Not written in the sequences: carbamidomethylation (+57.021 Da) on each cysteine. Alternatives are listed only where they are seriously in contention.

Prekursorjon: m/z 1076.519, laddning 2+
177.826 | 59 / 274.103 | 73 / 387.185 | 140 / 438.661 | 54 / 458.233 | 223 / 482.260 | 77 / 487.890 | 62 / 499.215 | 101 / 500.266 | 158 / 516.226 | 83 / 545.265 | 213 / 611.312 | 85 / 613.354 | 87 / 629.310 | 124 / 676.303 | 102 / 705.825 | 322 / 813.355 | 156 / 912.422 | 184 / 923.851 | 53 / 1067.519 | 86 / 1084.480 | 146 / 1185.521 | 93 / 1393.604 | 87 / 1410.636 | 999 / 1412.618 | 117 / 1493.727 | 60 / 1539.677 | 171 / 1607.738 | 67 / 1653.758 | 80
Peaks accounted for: [(274.10, "internal-SGE"), (387.19, "internal-LSGE"), (458.23, "y4"), (482.26, "b5-H2O"), (499.22, "internal-PQTGD"), (500.27, "b5"), (545.27, "y5"), (613.35, "b6"), (676.30, "y6"), (705.83, "y13(2+)"), (813.36, "y7"), (912.42, "y8"), (1067.52, "prec-H2O(2+)"), (1084.48, "y10"), (1185.52, "y11"), (1393.60, "y13-NH3"), (1410.64, "y13"), (1539.68, "y14"), (1607.74, "b15")]
Putative IDs:
- ILSGELEPQTGDVHMSPGER - 99%
Elemental formula: C90H146N26O33S
Share of listed intensity explained: 82%
Protein match: ABC efflux transporter ATP-binding protein (BATR1942_04980, A0ABN3Z7D6)
Location: 46-65

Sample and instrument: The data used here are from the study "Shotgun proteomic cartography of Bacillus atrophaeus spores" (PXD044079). The sample is from Bacillus atrophaeus ATCC 9372. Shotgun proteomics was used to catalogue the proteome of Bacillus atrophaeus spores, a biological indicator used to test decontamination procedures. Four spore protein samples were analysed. The sample was digested using trypsin. Spectra from Q Exactive HF.